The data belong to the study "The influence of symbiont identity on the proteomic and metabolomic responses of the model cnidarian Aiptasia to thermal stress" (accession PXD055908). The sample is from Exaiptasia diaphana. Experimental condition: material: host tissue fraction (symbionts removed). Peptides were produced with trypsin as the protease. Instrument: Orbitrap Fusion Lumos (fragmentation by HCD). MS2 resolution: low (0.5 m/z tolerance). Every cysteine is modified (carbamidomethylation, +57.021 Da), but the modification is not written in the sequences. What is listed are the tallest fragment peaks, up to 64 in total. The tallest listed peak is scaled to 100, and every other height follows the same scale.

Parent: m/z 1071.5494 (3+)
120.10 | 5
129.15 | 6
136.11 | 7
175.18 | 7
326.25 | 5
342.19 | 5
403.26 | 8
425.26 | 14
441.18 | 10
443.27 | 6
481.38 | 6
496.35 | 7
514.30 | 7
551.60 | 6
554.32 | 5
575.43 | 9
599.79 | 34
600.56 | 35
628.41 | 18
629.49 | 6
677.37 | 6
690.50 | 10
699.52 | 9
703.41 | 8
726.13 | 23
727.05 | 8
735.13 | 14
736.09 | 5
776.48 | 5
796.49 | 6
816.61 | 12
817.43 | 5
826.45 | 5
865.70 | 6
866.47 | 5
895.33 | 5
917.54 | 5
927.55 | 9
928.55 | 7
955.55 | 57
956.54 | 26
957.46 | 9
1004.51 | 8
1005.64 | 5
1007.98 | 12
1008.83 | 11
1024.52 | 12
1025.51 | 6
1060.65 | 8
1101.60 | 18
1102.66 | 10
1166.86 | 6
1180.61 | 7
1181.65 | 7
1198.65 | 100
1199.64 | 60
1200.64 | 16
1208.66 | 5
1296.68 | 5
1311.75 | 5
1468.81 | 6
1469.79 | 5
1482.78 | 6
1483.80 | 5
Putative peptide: RGPVAFPTEPPFTAYVGNLPPSTIQGDLDR (prob. 0.99)
Molecular formula: C146H222N38O44; Bond coverage: 16 of 29; Observed mass: 3211.626 Da; Order not fixed by the main ion series: R1-A5, P7-T8, P10-F12, Y15-V16, G17-N18, T23-I24, Q25-D27, L28-D29
Peaks accounted for:
120.10 | 5 imm. F
129.15 | 6 a1
136.11 | 7 imm. Y
175.18 | 7 y1
326.25 | 5 n/a
342.19 | 5 n/a
403.26 | 8 y3
425.26 | 14 n/a
441.18 | 10 n/a
443.27 | 6 n/a
481.38 | 6 b5
496.35 | 7 n/a
514.30 | 7 n/a
551.60 | 6 n/a
554.32 | 5 n/a
575.43 | 9 b11^2 or y5
599.79 | 34 y11^2
600.56 | 35 n/a
628.41 | 18 b6
629.49 | 6 b6 13C
677.37 | 6 n/a
690.50 | 10 b13-H2O^2
699.52 | 9 b13^2
703.41 | 8 y6
726.13 | 23 b14-H2O^2
727.05 | 8 n/a
735.13 | 14 b14^2
736.09 | 5 n/a
776.48 | 5 n/a
796.49 | 6 n/a
816.61 | 12 b15^2 or y7
817.43 | 5 n/a
826.45 | 5 b8
865.70 | 6 n/a
866.47 | 5 n/a
895.33 | 5 n/a
917.54 | 5 y8
927.55 | 9 a9
928.55 | 7 n/a
955.55 | 57 b9
956.54 | 26 b9 13C
957.46 | 9 n/a
1004.51 | 8 y9
1005.64 | 5 y9 13C
1007.98 | 12 b19^2
1008.83 | 11 n/a
1024.52 | 12 n/a
1025.51 | 6 n/a
1060.65 | 8 n/a
1101.60 | 18 y10
1102.66 | 10 y10 13C
1166.86 | 6 n/a
1180.61 | 7 y11-H2O
1181.65 | 7 y11-NH3
1198.65 | 100 y11
1199.64 | 60 y11 13C
1200.64 | 16 n/a
1208.66 | 5 n/a
1296.68 | 5 b12
1311.75 | 5 y12
1468.81 | 6 b14
1469.79 | 5 b14 13C
1482.78 | 6 y14
1483.80 | 5 y14 13C